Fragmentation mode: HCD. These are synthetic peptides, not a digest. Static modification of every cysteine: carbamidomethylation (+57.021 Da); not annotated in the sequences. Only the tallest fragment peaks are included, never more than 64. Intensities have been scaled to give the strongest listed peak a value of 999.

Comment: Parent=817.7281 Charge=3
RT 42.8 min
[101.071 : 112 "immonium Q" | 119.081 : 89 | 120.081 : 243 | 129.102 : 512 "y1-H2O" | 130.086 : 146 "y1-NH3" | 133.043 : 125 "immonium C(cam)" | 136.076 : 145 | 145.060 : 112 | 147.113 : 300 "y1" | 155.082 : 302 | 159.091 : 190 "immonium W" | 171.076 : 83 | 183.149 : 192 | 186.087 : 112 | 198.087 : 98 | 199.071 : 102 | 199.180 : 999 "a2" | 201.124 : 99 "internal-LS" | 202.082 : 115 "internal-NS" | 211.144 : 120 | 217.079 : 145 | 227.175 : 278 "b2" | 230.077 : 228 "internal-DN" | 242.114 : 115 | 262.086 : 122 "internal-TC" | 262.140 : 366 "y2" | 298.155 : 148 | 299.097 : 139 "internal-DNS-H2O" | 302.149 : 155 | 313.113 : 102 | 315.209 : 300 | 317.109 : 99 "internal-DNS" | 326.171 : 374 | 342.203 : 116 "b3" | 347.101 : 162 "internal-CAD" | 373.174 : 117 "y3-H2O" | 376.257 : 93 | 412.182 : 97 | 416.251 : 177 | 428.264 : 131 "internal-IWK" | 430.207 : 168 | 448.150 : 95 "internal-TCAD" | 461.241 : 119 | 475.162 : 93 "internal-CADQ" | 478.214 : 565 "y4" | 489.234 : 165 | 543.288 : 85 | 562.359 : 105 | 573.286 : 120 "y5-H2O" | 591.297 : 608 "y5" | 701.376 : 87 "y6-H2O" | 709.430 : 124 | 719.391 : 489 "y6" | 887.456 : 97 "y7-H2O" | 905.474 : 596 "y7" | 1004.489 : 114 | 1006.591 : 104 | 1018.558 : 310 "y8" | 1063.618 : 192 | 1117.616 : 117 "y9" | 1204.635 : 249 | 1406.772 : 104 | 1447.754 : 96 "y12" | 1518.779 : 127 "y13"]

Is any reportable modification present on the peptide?
None.

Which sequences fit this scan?
* LLDNSETCADQSVIWKLSEDK (99%)

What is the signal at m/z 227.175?
m/z 227.175 is identified as b2, representing the first 2 residues (LL), charge 1+.